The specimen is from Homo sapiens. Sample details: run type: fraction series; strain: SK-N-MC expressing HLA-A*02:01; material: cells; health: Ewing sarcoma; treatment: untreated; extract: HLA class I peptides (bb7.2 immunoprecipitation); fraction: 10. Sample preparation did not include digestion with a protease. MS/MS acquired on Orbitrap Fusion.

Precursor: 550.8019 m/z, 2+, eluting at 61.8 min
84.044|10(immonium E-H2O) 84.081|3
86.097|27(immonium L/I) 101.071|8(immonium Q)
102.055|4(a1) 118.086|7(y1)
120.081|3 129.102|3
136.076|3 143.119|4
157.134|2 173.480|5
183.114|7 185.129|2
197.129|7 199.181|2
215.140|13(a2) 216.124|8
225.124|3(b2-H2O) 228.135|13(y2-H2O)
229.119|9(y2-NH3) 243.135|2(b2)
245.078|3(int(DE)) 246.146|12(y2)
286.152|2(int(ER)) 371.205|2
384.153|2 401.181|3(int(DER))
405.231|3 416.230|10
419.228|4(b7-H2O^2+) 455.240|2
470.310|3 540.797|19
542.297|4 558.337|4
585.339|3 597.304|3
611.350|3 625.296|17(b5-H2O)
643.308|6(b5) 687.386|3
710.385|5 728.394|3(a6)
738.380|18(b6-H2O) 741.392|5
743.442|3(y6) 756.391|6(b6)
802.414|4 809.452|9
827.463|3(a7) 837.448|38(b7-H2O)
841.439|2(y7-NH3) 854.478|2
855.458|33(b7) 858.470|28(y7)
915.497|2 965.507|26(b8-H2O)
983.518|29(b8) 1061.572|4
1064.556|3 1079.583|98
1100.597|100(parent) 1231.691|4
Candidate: ELDERLVQV, 0.99
PTMs: none
Chemical formula: C47H81N13O17
Protein: Zinc finger SWIM domain-containing protein 4 (ZSWIM4, Q9H7M6)
Protein's organism: Homo sapiens
Observed mass: 1099.589 Da
Residues whose order the peaks leave open: E1-L2, E4-R5